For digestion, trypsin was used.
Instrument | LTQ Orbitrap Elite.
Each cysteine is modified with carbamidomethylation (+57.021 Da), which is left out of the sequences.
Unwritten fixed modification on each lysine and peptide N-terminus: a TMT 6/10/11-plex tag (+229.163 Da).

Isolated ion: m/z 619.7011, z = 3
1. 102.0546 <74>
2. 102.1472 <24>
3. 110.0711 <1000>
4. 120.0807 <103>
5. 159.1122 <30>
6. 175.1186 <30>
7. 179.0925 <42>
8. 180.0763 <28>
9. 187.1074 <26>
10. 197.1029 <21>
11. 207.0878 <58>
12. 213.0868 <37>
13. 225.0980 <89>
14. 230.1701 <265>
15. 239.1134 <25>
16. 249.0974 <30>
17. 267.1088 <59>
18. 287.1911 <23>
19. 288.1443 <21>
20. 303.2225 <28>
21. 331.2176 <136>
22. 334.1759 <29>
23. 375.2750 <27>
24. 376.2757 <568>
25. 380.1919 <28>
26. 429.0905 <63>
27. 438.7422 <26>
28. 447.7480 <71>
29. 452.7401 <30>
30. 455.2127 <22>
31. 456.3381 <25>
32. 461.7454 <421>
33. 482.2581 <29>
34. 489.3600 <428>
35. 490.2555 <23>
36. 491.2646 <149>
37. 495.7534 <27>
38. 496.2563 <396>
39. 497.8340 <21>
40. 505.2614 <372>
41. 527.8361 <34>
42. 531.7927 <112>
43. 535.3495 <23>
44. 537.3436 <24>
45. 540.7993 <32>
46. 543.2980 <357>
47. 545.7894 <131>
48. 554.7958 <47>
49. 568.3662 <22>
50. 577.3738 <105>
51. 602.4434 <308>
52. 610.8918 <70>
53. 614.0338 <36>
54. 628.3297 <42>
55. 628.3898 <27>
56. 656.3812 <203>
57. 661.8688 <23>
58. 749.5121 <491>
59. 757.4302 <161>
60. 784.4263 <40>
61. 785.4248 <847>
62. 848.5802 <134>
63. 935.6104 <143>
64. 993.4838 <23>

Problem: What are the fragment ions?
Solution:
376.28	y1
489.36	y2
602.44	y3
749.51	y4
848.58	y5
935.61	y6
331.22	b1
543.30	b3
656.38	b4
785.42	b5
461.75	b6^2+
505.26	b7^2+
554.80	b8^2+
628.33	b9^2+
527.84	y7-H2O^2+
452.74	b6-H2O^2+
496.26	b7-H2O^2+
545.79	b8-H2O^2+
303.22	a1
628.39	a4
757.43	a5
159.11	int SV-CO
187.11	int SV
197.10	int HS-CO
207.09	int HS-H2O
213.09	int PD
225.10	int HS
239.11	int EH-CO
249.10	int EH-H2O
267.11	int EH
334.18	int SVF
380.19	int LEH
455.21	int PDLE
102.05	Imm-E
110.07	Imm-H
120.08	Imm-F
230.17	whole tag

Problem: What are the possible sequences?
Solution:
  TPDLEHSVFLLK (0.99)

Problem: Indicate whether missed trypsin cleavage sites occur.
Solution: Missed sites: 0.

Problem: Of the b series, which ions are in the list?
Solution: b1, b3, b4, b5, b6, b7, b8 and b9.

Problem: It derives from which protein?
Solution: MICOS complex subunit (Apool, A6IV95), residues 211 to 222; number of other genes with the same peptide: 1.